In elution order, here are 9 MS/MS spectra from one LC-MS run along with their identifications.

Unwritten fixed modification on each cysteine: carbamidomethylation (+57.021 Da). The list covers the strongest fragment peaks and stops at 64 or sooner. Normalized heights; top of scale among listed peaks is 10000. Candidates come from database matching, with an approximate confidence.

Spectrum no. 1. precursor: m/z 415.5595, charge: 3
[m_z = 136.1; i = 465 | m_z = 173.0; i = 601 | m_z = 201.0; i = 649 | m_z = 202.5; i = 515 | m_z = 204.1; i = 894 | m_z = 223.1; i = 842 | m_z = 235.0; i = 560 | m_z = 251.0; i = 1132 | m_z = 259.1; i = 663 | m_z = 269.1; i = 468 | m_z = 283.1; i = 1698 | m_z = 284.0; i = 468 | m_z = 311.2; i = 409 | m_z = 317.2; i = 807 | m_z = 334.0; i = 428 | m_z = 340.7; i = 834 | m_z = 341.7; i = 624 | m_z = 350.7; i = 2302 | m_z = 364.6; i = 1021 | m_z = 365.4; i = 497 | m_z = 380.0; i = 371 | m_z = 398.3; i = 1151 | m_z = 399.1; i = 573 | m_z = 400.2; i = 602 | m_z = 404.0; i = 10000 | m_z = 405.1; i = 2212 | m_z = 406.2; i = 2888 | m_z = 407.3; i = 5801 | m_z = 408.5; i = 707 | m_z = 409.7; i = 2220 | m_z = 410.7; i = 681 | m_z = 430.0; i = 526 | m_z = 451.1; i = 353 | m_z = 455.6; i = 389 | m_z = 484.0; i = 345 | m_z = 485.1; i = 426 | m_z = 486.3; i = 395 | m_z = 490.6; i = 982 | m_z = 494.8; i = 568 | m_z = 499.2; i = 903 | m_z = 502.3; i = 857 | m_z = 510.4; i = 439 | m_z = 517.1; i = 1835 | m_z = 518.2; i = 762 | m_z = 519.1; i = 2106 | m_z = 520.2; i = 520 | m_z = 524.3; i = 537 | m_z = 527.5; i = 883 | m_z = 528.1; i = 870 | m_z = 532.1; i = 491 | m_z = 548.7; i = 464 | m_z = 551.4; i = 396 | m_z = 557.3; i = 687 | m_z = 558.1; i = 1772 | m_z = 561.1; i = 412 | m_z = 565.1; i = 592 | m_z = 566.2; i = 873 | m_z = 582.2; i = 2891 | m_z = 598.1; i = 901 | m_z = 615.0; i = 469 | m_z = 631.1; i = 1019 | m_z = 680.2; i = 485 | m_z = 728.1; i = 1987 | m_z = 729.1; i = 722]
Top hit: LQHGEYISLGK
Probability correct: 0.99
Peak identities:
136.1: Y immonium
204.1: y2
259.1: y5^2
283.1: b5^2
317.2: y3
340.7: y6^2
364.6: b6^2
404.0: y4
409.7: precursor-H2O^3
502.3: y9^2
517.1: y5
518.2: y5 iso1
565.1: b5
566.2: y10^2
680.2: y6
728.1: b6
729.1: b6 iso1

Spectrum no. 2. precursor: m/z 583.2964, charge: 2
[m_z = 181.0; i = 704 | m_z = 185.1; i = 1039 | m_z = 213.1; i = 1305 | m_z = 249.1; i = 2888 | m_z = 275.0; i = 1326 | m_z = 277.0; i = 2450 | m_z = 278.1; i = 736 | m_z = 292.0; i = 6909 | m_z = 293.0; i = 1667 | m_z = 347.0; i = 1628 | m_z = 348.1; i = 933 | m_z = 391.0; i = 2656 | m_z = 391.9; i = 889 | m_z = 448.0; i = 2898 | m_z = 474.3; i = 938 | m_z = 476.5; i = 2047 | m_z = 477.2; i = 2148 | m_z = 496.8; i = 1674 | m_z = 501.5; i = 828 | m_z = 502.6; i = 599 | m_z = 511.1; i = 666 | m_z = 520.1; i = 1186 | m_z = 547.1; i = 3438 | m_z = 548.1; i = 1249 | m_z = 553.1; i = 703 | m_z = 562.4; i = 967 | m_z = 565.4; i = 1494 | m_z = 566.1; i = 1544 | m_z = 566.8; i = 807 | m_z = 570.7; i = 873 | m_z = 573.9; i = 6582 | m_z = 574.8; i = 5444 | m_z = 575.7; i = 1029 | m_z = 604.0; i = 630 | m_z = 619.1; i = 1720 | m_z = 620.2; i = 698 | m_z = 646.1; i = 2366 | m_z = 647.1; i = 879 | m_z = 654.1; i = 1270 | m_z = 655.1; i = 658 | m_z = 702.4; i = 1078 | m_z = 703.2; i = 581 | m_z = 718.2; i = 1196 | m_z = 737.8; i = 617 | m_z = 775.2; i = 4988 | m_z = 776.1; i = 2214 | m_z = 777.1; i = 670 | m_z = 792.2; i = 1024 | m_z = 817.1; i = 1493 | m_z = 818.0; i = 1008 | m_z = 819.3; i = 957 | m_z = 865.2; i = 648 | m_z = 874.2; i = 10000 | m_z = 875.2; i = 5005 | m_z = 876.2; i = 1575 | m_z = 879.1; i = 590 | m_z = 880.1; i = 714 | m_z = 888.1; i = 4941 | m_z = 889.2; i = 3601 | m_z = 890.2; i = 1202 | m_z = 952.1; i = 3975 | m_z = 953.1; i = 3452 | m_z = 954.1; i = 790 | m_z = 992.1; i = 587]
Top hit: YQVEVVTGDR
Probability correct: 0.99
Peak identities:
275.0: b2-NH3
292.0: b2
347.0: y3
391.0: b3
391.9: b3 iso1
448.0: y4
520.1: b4
547.1: y5
548.1: y5 iso1
573.9: precursor-H2O^2
619.1: b5
620.2: b5 iso1
646.1: y6
647.1: y6 iso1
718.2: b6
775.2: y7
776.1: y7 iso1
819.3: b7
874.2: y8
875.2: y8 iso1

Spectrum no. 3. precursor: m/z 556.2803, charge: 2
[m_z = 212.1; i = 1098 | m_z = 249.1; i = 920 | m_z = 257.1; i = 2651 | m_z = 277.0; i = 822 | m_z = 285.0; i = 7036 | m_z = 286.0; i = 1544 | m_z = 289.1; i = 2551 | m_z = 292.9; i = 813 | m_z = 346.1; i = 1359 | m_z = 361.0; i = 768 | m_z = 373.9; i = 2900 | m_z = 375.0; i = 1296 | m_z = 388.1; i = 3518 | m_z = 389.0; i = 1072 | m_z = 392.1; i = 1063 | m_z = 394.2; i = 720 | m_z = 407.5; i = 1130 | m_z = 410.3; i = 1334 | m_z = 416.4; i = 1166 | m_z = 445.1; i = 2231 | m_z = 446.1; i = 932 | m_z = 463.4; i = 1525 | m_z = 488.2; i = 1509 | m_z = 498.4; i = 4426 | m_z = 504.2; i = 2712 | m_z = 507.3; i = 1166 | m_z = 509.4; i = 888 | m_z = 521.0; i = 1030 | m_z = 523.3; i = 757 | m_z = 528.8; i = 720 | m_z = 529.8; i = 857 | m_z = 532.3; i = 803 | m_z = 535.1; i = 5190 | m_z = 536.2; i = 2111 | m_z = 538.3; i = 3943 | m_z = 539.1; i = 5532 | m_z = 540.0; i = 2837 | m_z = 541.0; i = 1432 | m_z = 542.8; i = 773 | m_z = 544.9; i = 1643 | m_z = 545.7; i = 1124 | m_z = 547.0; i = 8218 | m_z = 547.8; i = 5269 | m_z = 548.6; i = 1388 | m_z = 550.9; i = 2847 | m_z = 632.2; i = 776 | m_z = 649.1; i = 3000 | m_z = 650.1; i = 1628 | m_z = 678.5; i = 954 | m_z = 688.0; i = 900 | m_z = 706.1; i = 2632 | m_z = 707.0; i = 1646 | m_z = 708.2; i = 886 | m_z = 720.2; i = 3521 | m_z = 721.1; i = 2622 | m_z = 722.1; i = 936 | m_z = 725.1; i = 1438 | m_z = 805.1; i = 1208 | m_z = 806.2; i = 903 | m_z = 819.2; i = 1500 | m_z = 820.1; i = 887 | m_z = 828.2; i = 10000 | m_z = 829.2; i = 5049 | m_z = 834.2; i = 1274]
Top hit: EYVANFVNR
Probability correct: 0.99
Peak identities:
289.1: y2
292.9: b2
361.0: y6^2
373.9: b3-H2O
388.1: y3
389.0: y3 iso1
392.1: b3
410.3: y7^2
445.1: b4-H2O
446.1: b4-H2O iso1
535.1: y4
536.2: y4 iso1
547.0: precursor-H2O^2
632.2: y5-NH3
649.1: y5
650.1: y5 iso1
720.2: y6
819.2: y7
820.1: y7 iso1

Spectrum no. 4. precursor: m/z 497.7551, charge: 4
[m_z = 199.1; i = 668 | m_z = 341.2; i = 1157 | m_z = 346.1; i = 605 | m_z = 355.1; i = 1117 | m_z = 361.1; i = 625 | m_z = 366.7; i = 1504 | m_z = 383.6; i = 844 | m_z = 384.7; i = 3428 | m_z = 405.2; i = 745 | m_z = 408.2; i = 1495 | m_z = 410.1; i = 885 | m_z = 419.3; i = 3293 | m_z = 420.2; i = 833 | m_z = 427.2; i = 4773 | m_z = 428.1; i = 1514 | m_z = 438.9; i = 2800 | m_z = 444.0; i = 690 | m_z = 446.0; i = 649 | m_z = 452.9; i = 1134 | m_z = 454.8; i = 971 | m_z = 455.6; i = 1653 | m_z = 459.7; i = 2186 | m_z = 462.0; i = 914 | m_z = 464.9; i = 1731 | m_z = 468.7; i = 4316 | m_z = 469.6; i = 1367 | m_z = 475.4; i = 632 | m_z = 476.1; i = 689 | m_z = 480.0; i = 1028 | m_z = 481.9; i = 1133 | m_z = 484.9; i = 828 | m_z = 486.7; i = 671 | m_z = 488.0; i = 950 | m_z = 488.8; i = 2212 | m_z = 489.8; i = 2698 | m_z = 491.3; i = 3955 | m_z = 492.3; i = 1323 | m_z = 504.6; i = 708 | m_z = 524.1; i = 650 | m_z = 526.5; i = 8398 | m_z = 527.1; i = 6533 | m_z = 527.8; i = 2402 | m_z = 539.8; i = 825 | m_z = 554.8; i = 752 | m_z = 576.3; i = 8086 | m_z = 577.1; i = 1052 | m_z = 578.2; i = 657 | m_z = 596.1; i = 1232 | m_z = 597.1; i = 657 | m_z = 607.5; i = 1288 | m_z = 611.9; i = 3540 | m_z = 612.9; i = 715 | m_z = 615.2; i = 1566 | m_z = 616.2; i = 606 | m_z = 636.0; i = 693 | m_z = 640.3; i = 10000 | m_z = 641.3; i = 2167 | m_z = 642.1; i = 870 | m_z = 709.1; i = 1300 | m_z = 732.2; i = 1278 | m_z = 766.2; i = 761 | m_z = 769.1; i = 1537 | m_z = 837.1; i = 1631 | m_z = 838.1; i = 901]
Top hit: EHLSELGAVAAAAFAHHEK
Probability correct: 0.99
Peak identities:
384.7: y11^3 or y6^2
419.3: b8^2
427.2: y13^3
468.7: b9^2
491.3: y9^2
504.6: b10^2
527.1: y10^2
539.8: b11^2
576.3: y11^2
611.9: y12^2
640.3: y13^2
766.2: b7

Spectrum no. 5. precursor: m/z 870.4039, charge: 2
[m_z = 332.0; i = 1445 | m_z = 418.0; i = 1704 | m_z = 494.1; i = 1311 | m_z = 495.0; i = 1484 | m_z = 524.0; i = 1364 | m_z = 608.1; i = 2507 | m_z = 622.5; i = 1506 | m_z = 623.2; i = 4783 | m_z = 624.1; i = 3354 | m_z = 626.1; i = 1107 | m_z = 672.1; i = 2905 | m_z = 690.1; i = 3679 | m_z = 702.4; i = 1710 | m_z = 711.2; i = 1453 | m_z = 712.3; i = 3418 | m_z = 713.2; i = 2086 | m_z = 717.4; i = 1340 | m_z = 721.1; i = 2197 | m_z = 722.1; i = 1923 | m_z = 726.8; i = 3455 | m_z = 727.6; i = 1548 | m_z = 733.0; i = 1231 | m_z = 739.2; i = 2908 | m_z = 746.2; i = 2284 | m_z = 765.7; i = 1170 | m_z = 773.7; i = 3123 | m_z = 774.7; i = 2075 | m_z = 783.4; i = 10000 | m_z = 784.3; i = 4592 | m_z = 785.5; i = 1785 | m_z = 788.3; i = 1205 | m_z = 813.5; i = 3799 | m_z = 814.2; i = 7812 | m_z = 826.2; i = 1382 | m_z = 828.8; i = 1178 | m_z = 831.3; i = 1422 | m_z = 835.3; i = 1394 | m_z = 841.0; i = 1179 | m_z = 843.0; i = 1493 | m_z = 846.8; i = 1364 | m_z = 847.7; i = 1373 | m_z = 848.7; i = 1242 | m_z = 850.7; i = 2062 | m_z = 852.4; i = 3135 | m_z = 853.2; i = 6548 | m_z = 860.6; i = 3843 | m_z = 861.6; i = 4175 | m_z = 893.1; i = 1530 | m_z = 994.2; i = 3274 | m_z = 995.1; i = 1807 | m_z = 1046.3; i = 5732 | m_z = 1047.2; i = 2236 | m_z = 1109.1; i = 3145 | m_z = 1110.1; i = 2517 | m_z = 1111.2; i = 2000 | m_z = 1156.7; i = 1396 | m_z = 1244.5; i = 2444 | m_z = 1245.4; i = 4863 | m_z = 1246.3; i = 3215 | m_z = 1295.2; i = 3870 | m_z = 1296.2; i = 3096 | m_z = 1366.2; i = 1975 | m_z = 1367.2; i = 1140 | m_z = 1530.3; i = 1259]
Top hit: IPYAWDTCSDIVGDK
Probability correct: 0.90
Peak identities:
418.0: y4
733.0: y7
746.2: b6
814.2: y14^2
861.6: precursor-H2O^2
893.1: y8
994.2: y9
995.1: y9 iso1
1109.1: y10
1110.1: y10 iso1
1295.2: y11
1296.2: y11 iso1
1366.2: y12
1367.2: y12 iso1

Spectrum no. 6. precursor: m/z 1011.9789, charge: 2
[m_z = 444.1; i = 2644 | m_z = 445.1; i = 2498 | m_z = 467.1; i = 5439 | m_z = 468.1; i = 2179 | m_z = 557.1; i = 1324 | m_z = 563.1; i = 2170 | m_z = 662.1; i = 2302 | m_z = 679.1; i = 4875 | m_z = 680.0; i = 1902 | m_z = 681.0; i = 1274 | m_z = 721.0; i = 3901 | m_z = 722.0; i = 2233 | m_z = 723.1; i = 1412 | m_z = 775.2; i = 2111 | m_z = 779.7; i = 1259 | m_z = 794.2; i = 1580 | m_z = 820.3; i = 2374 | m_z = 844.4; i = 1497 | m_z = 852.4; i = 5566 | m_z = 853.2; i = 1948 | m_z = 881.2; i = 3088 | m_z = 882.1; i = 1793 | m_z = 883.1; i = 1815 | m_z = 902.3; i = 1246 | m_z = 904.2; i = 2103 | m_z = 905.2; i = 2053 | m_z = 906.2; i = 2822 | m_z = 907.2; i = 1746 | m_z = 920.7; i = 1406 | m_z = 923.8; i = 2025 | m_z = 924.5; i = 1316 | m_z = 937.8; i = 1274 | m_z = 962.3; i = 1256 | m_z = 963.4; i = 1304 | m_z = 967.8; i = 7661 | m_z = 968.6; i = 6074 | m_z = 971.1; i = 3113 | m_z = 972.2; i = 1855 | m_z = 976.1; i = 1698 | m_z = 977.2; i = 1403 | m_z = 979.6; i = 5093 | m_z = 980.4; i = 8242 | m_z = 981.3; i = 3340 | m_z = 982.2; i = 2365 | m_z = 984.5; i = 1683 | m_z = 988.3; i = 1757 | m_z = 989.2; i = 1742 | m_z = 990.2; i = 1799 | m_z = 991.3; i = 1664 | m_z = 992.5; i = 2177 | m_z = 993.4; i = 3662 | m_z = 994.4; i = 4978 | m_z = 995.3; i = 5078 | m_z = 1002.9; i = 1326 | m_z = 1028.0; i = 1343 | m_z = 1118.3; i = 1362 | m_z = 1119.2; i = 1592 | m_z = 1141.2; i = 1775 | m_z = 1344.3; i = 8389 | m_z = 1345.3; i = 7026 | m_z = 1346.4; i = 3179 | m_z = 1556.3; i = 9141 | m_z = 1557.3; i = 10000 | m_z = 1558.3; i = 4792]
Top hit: YGVM(+15.99)PDPETLEIVNCAAK
Probability correct: 0.99
Peak identities:
467.1: b4
468.1: b4 iso1
563.1: y5
662.1: y6
679.1: b6
680.0: b6 iso1
775.2: y7
852.4: y15^2
904.2: y8
988.3: b9-H2O
1002.9: precursor-H2O^2
1118.3: y10
1119.2: b10
1344.3: y12
1345.3: y12 iso1
1556.3: y14
1557.3: y14 iso1

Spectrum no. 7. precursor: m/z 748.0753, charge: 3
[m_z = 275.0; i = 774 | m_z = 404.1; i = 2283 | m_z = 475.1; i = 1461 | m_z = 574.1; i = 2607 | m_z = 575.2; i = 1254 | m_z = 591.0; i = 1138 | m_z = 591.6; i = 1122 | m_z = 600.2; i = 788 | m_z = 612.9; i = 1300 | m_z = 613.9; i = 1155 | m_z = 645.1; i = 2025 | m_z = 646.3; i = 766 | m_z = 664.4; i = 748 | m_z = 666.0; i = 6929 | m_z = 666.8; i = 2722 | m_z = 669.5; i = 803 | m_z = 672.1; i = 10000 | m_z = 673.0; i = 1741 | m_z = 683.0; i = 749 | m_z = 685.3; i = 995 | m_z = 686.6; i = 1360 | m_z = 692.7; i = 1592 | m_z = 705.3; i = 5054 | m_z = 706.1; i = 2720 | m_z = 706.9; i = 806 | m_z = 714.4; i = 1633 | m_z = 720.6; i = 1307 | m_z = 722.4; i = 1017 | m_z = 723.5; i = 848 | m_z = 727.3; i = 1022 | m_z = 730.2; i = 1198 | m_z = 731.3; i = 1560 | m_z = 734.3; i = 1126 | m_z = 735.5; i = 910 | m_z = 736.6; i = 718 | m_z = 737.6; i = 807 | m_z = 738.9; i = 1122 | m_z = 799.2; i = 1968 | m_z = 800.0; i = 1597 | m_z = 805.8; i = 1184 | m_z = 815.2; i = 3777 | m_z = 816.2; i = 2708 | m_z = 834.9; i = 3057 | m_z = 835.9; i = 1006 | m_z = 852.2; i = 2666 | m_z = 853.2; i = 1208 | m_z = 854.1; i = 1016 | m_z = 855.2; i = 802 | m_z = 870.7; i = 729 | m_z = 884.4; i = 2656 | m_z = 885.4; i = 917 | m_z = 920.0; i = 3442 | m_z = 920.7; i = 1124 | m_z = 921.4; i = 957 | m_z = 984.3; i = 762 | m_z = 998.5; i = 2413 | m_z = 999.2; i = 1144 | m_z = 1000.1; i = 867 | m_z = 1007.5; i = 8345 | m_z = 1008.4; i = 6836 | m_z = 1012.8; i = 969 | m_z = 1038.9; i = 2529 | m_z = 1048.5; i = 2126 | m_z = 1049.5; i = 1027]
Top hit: VEPGSNVAVFGLGTVGLAVAEGAK
Probability correct: 0.90
Peak identities:
275.0: y3
404.1: y4
475.1: y5
574.1: y6
575.2: y6 iso1
645.1: y7
646.3: y7 iso1
666.0: b7-NH3
683.0: b7
705.3: b15-H2O^2
714.4: b15^2
799.2: b17^2
815.2: y9
834.9: b18^2
884.4: b19^2
920.0: b20^2
984.3: b21^2
1007.5: y22^2
1012.8: b22^2
1048.5: b23^2

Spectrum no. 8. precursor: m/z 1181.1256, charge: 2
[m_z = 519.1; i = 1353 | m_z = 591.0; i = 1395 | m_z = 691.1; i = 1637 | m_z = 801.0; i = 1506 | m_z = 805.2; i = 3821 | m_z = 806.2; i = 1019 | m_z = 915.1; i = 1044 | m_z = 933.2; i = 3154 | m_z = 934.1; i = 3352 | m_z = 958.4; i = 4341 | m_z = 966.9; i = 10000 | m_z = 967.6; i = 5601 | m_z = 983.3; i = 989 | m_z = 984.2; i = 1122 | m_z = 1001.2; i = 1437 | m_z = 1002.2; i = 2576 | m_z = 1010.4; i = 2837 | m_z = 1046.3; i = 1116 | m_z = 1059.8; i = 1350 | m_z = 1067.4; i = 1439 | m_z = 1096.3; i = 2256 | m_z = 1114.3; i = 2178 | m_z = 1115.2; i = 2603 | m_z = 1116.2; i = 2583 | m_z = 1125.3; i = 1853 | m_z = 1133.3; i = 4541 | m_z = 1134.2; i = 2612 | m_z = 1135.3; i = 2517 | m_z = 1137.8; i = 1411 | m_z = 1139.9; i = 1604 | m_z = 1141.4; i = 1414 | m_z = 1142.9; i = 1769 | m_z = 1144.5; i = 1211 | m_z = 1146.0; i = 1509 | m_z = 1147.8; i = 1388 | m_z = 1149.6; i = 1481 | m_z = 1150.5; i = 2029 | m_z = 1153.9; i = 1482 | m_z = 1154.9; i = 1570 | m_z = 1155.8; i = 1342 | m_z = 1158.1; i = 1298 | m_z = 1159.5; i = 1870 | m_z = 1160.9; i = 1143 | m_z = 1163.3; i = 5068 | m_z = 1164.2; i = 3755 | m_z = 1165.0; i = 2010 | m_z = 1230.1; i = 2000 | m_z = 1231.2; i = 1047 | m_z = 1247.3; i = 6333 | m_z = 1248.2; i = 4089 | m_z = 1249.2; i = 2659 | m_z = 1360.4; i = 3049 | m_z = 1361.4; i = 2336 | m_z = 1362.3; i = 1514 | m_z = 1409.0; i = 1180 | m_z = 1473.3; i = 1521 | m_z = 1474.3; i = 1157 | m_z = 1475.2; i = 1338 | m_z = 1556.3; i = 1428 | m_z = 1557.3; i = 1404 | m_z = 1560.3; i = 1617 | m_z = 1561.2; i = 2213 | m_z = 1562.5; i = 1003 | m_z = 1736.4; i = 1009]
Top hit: IDLSPFQSLINSLQNTASSVAR
Probability correct: 0.99
Peak identities:
519.1: y5
691.1: y7
801.0: b7
805.2: y8
806.2: y8 iso1
933.2: y9
966.9: y18^2
983.3: b9-H2O
984.2: b9-NH3
1001.2: b9
1010.4: y19^2
1046.3: y10
1096.3: b10-H2O
1114.3: b10
1133.3: y11
1134.2: y11 iso1
1247.3: y12
1248.2: y12 iso1
1360.4: y13
1361.4: y13 iso1

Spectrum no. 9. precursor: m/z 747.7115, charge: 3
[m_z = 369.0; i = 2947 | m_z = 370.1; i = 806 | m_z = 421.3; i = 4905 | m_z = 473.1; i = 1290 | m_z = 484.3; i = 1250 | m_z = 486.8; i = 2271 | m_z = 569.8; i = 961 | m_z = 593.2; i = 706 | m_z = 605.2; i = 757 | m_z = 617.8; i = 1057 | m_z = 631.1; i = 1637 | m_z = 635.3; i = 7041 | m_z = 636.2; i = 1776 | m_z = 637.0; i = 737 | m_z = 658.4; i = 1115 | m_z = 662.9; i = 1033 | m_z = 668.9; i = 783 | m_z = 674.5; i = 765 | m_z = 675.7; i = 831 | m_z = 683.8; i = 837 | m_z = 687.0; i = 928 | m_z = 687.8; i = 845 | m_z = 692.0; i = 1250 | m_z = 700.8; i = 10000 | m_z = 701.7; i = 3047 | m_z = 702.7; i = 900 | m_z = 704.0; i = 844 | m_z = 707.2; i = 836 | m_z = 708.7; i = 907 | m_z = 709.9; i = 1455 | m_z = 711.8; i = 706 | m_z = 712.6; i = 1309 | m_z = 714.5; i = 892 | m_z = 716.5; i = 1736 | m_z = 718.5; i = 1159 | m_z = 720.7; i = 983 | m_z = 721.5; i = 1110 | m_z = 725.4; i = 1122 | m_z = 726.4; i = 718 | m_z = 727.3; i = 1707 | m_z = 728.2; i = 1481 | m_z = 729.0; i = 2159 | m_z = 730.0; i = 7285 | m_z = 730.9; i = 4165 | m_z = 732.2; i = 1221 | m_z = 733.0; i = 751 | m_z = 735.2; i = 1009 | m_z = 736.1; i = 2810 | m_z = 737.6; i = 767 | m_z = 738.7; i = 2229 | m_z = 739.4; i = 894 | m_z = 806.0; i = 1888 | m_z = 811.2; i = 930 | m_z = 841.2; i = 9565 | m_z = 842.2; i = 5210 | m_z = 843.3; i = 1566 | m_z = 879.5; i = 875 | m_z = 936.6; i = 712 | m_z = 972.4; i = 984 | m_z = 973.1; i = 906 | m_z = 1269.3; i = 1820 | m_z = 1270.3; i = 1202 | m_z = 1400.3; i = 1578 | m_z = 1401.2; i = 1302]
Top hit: ESPGGPWQFIGLMPLFDPPR
Probability correct: 0.90
Peak identities:
369.0: y3
370.1: y3 iso1
421.3: y7^2
486.8: y8^2
569.8: b11-H2O^2
631.1: y5
635.3: b12^2
700.8: b13^2
806.0: b15^2
811.2: a8
841.2: y7
842.2: y7 iso1
879.5: b16^2
936.6: b17^2
972.4: y8
1269.3: b12
1270.3: b12 iso1

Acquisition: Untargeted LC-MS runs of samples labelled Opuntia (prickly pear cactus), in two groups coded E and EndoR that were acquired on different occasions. Cleavage enzyme: trypsin. Tandem mass spectra were obtained by CID. Fragment m/z values are accurate only to about 0.5.